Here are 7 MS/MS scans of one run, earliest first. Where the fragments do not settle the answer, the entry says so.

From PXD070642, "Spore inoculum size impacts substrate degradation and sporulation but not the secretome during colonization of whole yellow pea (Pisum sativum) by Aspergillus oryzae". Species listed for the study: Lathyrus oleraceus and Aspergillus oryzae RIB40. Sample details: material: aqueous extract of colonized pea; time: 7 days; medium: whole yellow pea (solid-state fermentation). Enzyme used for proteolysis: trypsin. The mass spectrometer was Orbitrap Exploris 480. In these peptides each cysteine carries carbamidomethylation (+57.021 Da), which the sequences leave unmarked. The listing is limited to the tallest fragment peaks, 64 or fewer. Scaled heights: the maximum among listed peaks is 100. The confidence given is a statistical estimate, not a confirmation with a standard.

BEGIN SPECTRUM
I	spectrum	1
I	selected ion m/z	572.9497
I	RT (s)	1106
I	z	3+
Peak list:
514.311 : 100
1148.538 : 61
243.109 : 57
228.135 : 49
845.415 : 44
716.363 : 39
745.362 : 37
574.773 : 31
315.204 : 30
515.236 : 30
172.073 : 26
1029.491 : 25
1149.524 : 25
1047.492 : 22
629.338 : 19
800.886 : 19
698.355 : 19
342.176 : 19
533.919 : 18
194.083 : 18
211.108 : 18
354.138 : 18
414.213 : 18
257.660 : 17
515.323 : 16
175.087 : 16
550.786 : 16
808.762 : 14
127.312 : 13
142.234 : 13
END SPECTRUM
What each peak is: y4 at 514.311; y4²⁺ at 257.660; y5 +D at 629.338; y6 +S at 716.363; y7 +E at 845.415; y8 +W[Oxidation] at 1047.492; y9 +T at 1148.538; y9²⁺ at 574.773; y13²⁺ at 745.362; b2 +VQ at 228.135; b3 +N at 342.176; y6-H2O at 698.355; y8-H2O at 1029.491; y8-H2O²⁺ at 515.236; b2-NH3 at 211.108; int NG at 172.073; int QN at 243.109
Sequences that fit:
1. VQNGAVTW[Oxidation]ESDPNRK 90%
Modifications: oxidation on W8
Intensity explained: 72%
Species: Aspergillus oryzae
Precursor neutral mass: 1715.827 Da

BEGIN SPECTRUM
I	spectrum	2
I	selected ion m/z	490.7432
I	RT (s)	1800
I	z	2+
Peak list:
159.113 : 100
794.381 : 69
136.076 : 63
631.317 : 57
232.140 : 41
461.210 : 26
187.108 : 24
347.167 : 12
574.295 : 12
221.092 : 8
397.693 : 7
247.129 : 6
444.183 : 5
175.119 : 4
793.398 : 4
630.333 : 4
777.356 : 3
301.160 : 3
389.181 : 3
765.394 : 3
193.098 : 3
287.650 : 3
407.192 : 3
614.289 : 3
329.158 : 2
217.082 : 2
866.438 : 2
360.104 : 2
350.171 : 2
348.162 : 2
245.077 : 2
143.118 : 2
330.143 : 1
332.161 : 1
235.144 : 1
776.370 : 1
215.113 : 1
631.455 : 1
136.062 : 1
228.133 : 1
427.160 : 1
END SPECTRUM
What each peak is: y1 +R at 175.119; y2 +G at 232.140; y3 +N[Deamidated] at 347.167; y4 +N at 461.210; y5 +I at 574.295; y5²⁺ at 287.650; y6 +G at 631.317; y7 +Y at 794.381; y7²⁺ at 397.693; b2 +SV at 187.108; b3 +Y at 350.171; b4 +G at 407.192; y2-NH3 at 215.113; y3-H2O at 329.158; y3-NH3 at 330.143; y4-NH3 at 444.183; y6-NH3 at 614.289; y7-NH3 at 777.356; b3-H2O at 332.161; b4-H2O at 389.181; a2 at 159.113; int YG-CO at 193.098; int YG at 221.092; int IN at 228.133; imm(Y) at 136.076
Sequences that fit:
1. SVYGINN[Deamidated]GR 99%
Modifications: deamidation on N7
Intensity explained: 93%
Species: Aspergillus oryzae
Precursor neutral mass: 979.472 Da

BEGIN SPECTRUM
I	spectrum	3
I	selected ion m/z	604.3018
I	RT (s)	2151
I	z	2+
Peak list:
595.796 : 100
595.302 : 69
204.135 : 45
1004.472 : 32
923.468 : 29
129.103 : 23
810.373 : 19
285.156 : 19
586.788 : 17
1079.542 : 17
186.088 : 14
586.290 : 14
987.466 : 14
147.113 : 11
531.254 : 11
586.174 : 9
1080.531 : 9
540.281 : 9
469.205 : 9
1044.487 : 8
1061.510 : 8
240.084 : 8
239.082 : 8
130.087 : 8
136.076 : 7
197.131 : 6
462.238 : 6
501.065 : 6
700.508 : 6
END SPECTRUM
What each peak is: y1 +K at 147.113; y2 +G at 204.135; y5 +GAD[Cation:Na] at 469.205; y8 +NNI at 810.373; y9 +L at 923.468; y9²⁺ at 462.238; y11 +GV at 1079.542; y11²⁺ at 540.281; b2 +QG at 186.088; b3 +V at 285.156; b10 at 1004.472; b11 +G at 1061.510; y1-H2O at 129.103; y1-NH3 at 130.087; b10-NH3 at 987.466; b11-NH3 at 1044.487; precursor-H2O²⁺ at 595.302; precursor-NH3²⁺ at 595.796
Sequences that fit:
1. QGVLNNIGADGK with a sodium ion in place of a proton (+21.982 Da) (unlocalised) 90%
Species: Aspergillus oryzae
Precursor neutral mass: 1206.589 Da

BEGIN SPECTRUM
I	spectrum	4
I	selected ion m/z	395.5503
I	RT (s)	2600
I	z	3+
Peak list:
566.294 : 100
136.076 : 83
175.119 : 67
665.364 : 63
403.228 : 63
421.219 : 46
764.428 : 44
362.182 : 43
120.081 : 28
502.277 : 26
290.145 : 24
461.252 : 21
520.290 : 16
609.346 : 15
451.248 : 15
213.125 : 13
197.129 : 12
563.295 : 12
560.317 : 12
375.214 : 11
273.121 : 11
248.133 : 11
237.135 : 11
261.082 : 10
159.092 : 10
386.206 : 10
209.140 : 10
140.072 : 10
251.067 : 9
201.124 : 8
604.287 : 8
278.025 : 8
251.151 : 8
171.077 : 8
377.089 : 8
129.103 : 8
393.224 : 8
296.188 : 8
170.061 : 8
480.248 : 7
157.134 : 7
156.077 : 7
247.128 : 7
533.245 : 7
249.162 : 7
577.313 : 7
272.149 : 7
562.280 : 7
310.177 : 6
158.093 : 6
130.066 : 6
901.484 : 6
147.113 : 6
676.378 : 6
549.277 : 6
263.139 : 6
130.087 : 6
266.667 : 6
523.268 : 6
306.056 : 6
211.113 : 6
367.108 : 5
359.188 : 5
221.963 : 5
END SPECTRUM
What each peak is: y1 +R at 175.119; y2 +D at 290.145; y3 +L at 403.228; y4 +Y at 566.294; y5 +V at 665.364; y6 +V at 764.428; y7 +H at 901.484; y7²⁺ at 451.248; b2 +S[Dehydrated]T at 171.077; b4 +IH at 421.219; b4²⁺ at 211.113; b5 +V at 520.290; b6²⁺ +V at 310.177; y1-NH3 at 158.093; y2-NH3 at 273.121; y3-NH3 at 386.206; b5-H2O at 502.277; a4 at 393.224; int HV-CO at 209.140; int HV at 237.135; int IH at 251.151; int VY at 263.139; imm(Y) at 136.076
Sequences that fit:
1. S[Dehydrated]TIHVVYLDR 45%
2. ST[Dehydrated]IHVVYLDR 40%
Same sequence; the site is what is uncertain.
Species: Aspergillus oryzae
Precursor neutral mass: 1183.629 Da

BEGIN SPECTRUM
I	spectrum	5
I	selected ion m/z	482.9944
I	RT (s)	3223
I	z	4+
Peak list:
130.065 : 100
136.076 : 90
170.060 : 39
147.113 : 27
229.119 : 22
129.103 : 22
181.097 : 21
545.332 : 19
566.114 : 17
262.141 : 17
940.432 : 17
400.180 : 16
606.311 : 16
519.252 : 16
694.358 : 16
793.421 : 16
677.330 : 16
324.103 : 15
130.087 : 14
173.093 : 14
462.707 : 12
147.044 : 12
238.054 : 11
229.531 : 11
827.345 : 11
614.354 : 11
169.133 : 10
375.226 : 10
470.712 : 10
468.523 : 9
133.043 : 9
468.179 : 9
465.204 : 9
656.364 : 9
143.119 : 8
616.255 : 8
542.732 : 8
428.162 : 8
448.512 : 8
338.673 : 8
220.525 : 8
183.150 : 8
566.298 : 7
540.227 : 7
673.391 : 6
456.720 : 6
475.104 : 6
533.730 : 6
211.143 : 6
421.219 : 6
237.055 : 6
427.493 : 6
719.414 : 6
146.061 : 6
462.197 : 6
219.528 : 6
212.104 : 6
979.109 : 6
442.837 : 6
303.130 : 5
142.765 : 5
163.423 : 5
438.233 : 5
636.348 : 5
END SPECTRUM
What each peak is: y1 +K at 147.113; y3 +TW[Trp->Kynurenin] at 438.233; y4 +Q at 566.298; y5 +Q at 694.358; y6 +V at 793.421; b9 at 827.345; b10 +L at 940.432; b10²⁺ at 470.712; b11²⁺ +P at 519.252; y1-H2O at 129.103; y1-NH3 at 130.087; y5-NH3 at 677.330; y5-H2O²⁺ at 338.673; imm(C(cam)) at 133.043
Sequences that fit:
1. GSCSAGHGILPVVQQTW[Trp->Kynurenin]K 40%
Precursor neutral mass: 1927.948 Da

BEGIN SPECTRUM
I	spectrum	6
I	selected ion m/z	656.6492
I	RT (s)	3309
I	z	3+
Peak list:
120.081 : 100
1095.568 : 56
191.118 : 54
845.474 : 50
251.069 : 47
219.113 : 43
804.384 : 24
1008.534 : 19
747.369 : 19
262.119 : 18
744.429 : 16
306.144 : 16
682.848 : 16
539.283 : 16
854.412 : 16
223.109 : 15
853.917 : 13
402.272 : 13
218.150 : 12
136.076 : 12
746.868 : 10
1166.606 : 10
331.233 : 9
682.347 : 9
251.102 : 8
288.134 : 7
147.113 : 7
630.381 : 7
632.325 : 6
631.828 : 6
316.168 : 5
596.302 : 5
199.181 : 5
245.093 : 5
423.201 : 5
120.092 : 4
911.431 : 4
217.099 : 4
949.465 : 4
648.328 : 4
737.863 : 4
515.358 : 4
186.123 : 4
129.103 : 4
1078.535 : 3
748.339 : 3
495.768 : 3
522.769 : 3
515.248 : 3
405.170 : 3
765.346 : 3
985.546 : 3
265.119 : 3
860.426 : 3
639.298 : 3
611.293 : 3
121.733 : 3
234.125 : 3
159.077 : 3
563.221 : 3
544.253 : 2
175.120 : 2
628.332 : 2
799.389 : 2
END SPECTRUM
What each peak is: y1 +R at 175.120; y9²⁺ at 522.769; y10²⁺ +F at 596.302; y11²⁺ +A at 631.828; y12²⁺ +T at 682.347; y13²⁺ +E at 746.868; y14²⁺ +D at 804.384; y15²⁺ +V at 853.917; b2 +FN at 262.119; y13-H2O²⁺ at 737.863; b2-NH3 at 245.093; a2 at 234.125; int FTG-H2O at 288.134; int FTG at 306.144; imm(F) at 120.081; y11²⁺ M+1 at 632.325; y15²⁺ M+1 at 854.412
Sequences that fit:
1. FNVDETAFTGAW[Oxidation]GRPQR 60%
2. FNVDETAFTGAWGRP[Oxidation]QR 5%
Same sequence; the site is what is uncertain.
Precursor neutral mass: 1966.926 Da

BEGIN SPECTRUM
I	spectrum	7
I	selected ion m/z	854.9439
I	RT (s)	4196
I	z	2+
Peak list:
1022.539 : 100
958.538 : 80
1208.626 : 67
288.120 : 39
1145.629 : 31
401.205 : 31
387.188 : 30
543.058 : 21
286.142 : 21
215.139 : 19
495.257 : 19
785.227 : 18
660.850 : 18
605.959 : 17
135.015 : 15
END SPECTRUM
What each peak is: y4 at 495.257; y9 at 1022.539; y10 +W at 1208.626; b2 +IT at 215.139; b4 +GE at 401.205; y9-CH4SO at 958.538; int GEV at 286.142; int TGE at 288.120; int TGEV at 387.188
Sequences that fit:
1. ITGEVWPVLM[Oxidation]AYGQK selected as M+1 90%
Modifications: oxidation on M10
Intensity explained: 77%
Species: Aspergillus oryzae
Precursor neutral mass: 1707.873 Da (M+1 peak)